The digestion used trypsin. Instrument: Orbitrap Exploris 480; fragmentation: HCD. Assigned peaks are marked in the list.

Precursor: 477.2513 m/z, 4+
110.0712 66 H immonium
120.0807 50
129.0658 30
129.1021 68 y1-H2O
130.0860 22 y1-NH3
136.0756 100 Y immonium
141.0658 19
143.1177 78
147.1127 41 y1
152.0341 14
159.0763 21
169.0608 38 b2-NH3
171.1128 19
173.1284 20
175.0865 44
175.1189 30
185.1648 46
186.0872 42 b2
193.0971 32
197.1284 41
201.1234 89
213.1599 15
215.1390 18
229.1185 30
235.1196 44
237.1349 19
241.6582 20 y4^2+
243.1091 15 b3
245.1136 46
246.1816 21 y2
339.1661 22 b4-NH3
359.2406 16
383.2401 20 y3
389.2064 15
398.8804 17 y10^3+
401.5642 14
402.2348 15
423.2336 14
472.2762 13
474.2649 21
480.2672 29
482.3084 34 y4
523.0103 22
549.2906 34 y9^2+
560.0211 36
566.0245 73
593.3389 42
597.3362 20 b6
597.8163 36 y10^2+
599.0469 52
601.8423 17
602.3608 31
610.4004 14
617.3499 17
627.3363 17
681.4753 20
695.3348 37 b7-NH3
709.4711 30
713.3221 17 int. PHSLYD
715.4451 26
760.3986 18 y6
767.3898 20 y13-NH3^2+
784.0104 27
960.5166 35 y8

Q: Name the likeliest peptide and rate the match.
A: GQGIQIDPHSLYDVHVK [0.99]

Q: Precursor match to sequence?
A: Against the calculated m/z of 477.2509, the error is +0.9 ppm.

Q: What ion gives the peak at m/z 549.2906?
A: Ion: y9^2+. m/z: 549.2906. Corresponds to the last 9 residues (HSLYDVHVK), charge 2+.